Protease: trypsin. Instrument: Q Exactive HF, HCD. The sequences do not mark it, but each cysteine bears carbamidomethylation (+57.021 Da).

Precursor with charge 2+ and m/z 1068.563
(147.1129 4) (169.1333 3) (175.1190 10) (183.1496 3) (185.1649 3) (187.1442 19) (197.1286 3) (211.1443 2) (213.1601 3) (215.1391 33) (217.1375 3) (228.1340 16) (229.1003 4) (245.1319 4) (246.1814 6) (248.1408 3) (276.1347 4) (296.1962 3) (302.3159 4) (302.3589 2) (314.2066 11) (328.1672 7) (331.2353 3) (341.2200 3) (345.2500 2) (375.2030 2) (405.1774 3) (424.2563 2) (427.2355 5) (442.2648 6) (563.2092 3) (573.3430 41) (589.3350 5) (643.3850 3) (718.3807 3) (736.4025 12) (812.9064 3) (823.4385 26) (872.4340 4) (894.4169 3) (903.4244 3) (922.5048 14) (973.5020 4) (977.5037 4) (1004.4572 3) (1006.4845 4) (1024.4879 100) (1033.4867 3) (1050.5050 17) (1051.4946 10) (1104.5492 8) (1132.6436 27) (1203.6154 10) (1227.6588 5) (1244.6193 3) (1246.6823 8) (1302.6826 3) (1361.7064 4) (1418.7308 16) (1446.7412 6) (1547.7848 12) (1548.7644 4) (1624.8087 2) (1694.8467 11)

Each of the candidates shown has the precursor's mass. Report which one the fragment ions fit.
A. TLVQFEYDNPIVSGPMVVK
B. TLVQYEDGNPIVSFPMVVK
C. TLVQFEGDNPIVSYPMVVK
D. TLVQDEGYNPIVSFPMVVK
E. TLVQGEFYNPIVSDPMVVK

Answer: C, TLVQFEGDNPIVSYPMVVK. Matched b and y fragment ions: 12 for A, 8 for B, 19 for C, 8 for D and 9 for E.

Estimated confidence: good
Ions assigned:
147.1129	y1
246.1814	y2
345.2500	y3
573.3430	y5
736.4025	y6
823.4385	y7
922.5048	y8
1132.6436	y10
1246.6823	y11
1361.7064	y12
1418.7308	y13
1547.7848	y14
1694.8467	y15
215.1391	b2
314.2066	b3
442.2648	b4
589.3350	b5
718.3807	b6
1004.4572	b9
197.1286	b2-H2O
296.1962	b3-H2O
424.2563	b4-H2O
187.1442	a2
183.1496	internal-PI-CO
185.1649	internal-LV-CO
211.1443	internal-PI
213.1601	internal-LV
228.1340	internal-VQ
229.1003	internal-PM
248.1408	internal-QF-CO
276.1347	internal-QF
328.1672	internal-PMV
341.2200	internal-LVQ
375.2030	internal-VQF
405.1774	internal-QFE
427.2355	internal-PMVV